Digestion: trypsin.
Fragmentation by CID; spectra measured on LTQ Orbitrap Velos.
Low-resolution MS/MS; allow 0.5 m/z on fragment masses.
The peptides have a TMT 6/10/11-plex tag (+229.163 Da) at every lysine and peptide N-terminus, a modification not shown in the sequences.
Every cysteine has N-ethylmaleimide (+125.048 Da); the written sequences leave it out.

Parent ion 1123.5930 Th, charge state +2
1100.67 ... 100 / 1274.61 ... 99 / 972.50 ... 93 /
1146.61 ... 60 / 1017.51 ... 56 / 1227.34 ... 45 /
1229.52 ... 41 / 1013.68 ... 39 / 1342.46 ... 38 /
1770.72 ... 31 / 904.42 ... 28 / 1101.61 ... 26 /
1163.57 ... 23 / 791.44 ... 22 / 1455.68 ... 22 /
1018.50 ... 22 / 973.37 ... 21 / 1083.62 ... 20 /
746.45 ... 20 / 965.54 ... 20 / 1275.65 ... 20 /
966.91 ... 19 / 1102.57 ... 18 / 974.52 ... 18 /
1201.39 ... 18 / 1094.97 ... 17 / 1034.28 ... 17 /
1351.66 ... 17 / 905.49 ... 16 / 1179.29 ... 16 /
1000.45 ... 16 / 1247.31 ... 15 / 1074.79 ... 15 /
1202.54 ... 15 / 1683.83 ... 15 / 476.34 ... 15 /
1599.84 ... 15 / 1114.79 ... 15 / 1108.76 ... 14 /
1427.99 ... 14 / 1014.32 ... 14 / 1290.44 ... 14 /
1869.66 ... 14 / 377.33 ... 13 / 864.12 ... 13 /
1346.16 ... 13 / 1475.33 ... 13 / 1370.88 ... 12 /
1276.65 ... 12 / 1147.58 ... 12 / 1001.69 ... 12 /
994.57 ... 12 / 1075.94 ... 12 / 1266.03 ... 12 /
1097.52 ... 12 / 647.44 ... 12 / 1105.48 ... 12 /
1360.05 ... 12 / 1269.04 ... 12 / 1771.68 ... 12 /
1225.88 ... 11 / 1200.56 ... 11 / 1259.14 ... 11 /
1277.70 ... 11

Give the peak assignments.
y7 (647.44) | y8 +V (746.45) | y10 +PE (972.50) | y11 +Q (1100.67) | y12 +E (1229.52) | y13 +L (1342.46) | y14 +L (1455.68) | y15 +C (1683.83) | y16 +S (1770.72) | b1 +F (377.33) | b2 +V (476.34) | b4 +SC (791.44) | b5 +L (904.42) | b6 +L (1017.51) | b7 +E (1146.61) | b8 +Q (1274.61) | b11 +PEV (1599.84) | p-H2O^2+ (1114.79) | b5 iso1 (905.49) | y10 iso1 (973.37) | b6 iso1 (1018.50) | y11 iso1 (1101.61) | b7 iso1 (1147.58) | b8 iso1 (1275.65) | y16 iso1 (1771.68)

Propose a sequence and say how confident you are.
FVSCLLEQPEVSVTGAGR
How sure: 99%

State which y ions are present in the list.
y7, y8, y10, y11, y12, y13, y14, y15 and y16.

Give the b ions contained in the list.
b1, b2, b4, b5, b6, b7, b8 and b11.

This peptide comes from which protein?
Rab3 GTPase-activating protein catalytic subunit (Rab3gap1, Q80UJ7), residues 870 to 887.